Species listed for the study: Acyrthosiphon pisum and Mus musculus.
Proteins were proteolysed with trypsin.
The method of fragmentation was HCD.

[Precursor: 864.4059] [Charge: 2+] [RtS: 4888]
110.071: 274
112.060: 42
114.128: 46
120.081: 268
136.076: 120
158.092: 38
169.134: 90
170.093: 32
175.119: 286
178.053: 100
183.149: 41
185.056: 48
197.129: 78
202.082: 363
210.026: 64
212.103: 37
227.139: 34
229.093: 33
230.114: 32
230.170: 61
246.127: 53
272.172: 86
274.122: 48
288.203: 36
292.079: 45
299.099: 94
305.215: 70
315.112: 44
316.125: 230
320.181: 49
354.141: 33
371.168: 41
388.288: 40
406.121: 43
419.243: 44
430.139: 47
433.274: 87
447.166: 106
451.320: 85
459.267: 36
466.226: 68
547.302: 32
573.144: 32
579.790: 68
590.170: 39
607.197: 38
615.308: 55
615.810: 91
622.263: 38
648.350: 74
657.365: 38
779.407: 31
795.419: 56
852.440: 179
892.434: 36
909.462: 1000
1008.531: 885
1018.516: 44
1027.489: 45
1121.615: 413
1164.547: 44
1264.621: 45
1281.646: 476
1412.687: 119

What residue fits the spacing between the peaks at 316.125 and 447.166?
Observed 131.041, residue mass 131.040, matched to methionine (M).

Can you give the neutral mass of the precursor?
1726.797 Da, found by subtracting 1.00728 from the m/z and multiplying the difference by 2.

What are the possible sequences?
SNNMC[+57.0215]IVGGFTQMIR - confident, 99%

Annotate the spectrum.
y1+ at 175.119; y2+ at 288.203; y3+ at 419.243; y4+ at 547.302; y5+ at 648.350; y6+ at 795.419; y7+ at 852.440; y8+ at 909.462; y9+ at 1008.531; y10+ at 1121.615; y11+ at 1281.646; y12+ at 1412.687; b2+ at 202.082; b3+ at 316.125; b4+ at 447.166; b5+ at 607.197; y1-NH3+ at 158.092; y8-NH3+ at 892.434; y11-NH3+ at 1264.621; b2-NH3+ at 185.056; b3-NH3+ at 299.099; b4-NH3+ at 430.139; b5-NH3+ at 590.170; internal-TQ-H2O at 212.103; internal-NN at 229.093; internal-TQ at 230.114; internal-C[+57.0215]I-CO at 246.127; internal-C[+57.0215]I at 274.122; internal-MC[+57.0215] at 292.079; internal-NMC[+57.0215] at 406.121; F immonium at 120.081

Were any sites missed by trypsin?
The peptide contains none.